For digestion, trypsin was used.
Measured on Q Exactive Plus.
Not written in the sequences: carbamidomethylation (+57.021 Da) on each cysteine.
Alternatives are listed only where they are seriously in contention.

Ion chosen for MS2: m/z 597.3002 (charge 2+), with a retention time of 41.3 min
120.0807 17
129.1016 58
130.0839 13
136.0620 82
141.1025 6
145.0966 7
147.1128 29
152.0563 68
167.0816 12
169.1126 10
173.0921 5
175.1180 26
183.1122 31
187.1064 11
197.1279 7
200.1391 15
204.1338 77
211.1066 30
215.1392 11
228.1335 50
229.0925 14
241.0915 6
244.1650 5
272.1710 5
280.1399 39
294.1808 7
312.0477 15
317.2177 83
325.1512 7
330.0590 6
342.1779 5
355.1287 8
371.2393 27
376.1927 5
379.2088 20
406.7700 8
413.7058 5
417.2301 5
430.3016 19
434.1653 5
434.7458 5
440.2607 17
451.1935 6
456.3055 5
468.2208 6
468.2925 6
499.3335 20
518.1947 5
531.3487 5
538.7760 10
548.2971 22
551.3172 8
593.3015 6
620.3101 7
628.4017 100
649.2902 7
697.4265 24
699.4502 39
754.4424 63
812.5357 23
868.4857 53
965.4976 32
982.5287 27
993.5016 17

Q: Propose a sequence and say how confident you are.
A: INNGS(ph)PTILGK (prob. 0.99)

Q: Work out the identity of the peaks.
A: [(628.4017, "y6"), (317.2177, "y3"), (204.1338, "y2"), (754.4424, "y8-H3PO4"), (129.1016, "y1-H2O"), (868.4857, "y9-H3PO4"), (228.1335, "b2"), (211.1066, "b2-NH3"), (147.1128, "y1"), (982.5287, "y10-H3PO4"), (697.4265, "y7-H3PO4"), (430.3016, "y4"), (200.1391, "a2"), (229.0925, "internal NN"), (130.0839, "y1-NH3"), (215.1392, "internal TI"), (187.1064, "y2-NH3"), (325.1512, "b3-NH3"), (197.1279, "internal TI-H2O"), (468.2208, "b5-H3PO4"), (531.3487, "y5"), (434.7458, "y9-H3PO4^2+"), (342.1779, "b3")]

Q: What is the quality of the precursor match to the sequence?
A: Referenced to the computed m/z of 597.2999, the error is +0.5 ppm.

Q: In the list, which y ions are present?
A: y1, y2, y3, y4, y5 and y6.

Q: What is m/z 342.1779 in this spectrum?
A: m/z 342.1779: b3, the first 3 residues (INN), charge 1+.